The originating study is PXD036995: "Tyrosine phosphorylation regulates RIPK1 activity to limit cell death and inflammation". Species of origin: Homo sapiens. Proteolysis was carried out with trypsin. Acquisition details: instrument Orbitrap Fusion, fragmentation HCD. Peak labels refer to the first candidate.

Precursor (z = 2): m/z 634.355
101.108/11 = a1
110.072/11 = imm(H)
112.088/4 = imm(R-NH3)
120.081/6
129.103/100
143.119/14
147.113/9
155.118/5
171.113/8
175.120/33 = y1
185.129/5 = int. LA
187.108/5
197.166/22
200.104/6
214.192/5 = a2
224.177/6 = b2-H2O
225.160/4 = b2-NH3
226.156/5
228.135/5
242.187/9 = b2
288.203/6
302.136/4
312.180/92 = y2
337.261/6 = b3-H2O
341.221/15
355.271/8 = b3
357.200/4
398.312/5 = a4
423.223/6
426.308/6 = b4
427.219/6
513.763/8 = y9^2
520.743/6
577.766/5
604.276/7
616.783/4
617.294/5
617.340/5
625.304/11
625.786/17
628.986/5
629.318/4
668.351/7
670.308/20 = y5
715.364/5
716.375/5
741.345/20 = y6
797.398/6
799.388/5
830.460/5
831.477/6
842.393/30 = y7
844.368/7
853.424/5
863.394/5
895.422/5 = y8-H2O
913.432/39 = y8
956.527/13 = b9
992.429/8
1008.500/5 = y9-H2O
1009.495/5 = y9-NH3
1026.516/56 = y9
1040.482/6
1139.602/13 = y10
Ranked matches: {"KILATAGWDHR": "99%"}
PTMs: none
Share of listed intensity explained: 53%
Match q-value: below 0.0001
Taxon: Homo sapiens
Neutral mass: 1266.695 Da
Residues whose order the peaks leave open: G7-D9